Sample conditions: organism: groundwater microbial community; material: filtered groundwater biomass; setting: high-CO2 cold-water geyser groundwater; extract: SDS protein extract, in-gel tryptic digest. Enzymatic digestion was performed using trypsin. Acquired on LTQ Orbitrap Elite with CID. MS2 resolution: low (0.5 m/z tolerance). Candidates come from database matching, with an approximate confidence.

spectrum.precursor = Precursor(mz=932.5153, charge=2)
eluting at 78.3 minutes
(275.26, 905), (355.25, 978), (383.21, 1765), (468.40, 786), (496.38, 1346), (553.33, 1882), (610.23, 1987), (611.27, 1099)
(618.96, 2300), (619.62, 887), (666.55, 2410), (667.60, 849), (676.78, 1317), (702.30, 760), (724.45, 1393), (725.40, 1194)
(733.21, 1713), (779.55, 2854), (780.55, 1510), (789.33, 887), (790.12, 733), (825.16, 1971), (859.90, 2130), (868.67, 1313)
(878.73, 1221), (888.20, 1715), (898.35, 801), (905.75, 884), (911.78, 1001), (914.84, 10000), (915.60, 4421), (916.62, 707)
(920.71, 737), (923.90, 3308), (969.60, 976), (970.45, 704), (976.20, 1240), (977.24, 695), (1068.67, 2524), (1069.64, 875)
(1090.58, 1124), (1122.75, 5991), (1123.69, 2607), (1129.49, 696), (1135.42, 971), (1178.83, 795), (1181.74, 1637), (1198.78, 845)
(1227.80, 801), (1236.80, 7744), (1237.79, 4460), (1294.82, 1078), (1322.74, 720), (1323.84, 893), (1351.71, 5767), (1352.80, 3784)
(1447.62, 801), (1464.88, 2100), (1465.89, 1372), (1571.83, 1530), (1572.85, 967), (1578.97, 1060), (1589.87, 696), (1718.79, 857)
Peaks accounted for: y2 (275.26), b4-NH3 (383.21), b5-NH3 (496.38), y4 (553.33), y10++ (618.96), y5 (666.55), y5 isotope (667.60), y11++ (676.78), b7-H2O (724.45), y12++ (733.21), y6 (779.55), y6 isotope (780.55), y14++ (825.16), y15++ (868.67), y7 (878.73), parent-H2O++ (923.90), b9-NH3 (969.60), b9-NH3 isotope (970.45), b10-NH3 (1068.67), b10-NH3 isotope (1069.64), y9 (1122.75), y9 isotope (1123.69), b11-NH3 (1181.74), b11 (1198.78), y10 (1236.80), y10 isotope (1237.79), b12-NH3 (1294.82), y11 (1351.71), y11 isotope (1352.80), y12 (1464.88), y12 isotope (1465.89), b14-H2O (1571.83), b14 (1589.87)
Proposed peptide: QSALLDNPFVLLYDKK (confidence 0.99)
Monoisotopic mass: 1863.0142 Da
Precursor mass error: +1.0 ppm
Explained intensity: 63%
Bond coverage: 11 of 15
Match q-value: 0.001
Precursor neutral mass: 1863.016 Da